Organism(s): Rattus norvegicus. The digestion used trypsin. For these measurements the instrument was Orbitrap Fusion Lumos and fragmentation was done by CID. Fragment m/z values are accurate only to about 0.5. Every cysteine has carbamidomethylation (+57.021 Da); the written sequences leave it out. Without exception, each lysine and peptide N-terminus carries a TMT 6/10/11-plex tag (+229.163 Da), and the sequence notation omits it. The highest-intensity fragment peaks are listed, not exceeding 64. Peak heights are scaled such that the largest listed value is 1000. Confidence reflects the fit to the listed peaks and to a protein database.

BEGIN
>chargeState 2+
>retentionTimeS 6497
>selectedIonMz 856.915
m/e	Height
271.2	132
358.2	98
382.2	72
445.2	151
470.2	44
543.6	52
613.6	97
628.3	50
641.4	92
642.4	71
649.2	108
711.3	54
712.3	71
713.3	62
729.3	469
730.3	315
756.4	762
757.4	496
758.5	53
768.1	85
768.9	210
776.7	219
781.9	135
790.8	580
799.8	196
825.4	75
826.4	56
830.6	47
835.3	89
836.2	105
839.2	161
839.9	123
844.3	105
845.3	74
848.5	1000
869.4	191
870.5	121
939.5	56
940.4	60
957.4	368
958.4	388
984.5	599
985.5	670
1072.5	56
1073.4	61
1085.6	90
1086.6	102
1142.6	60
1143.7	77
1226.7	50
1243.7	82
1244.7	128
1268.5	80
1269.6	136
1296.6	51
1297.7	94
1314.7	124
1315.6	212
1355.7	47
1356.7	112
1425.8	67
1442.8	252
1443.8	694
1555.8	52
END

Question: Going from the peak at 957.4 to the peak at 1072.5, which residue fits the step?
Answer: Subtraction gives 115.1, which matches the residue mass of aspartate (D) (115.0).

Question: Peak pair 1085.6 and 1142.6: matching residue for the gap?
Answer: The separation is 57.0, consistent with glycine (G) at residue mass 57.0.

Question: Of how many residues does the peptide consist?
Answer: The peptide is 14 residues long.

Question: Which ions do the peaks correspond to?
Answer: 271.2 = y2, 470.2 = y4, 628.3 = y6, 729.3 = y7, 844.3 = y8, 957.4 = y9, 1072.5 = y10, 1268.5 = y12, 1355.7 = y13, 358.2 = b1, 445.2 = b2, 641.4 = b4, 756.4 = b5, 869.4 = b6, 984.5 = b7, 1085.6 = b8, 1142.6 = b9, 1243.7 = b10, 1314.7 = b11, 1442.8 = b12, 790.8 = b13^2, 382.2 = y3-17, 711.3 = y7-18, 712.3 = y7-17, 939.5 = y9-18, 940.4 = y9-17, 1226.7 = b10-17, 1296.6 = b11-18, 1297.7 = b11-17, 1425.8 = b12-17, 845.3 = y8+i, 870.5 = b6+i

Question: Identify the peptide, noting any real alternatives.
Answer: QSPVDIDTGTAQHD
Reliability: high
Other candidates: none

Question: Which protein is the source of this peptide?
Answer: Carbonic anhydrase 2 (Ca2, P27139), residues 28 to 41.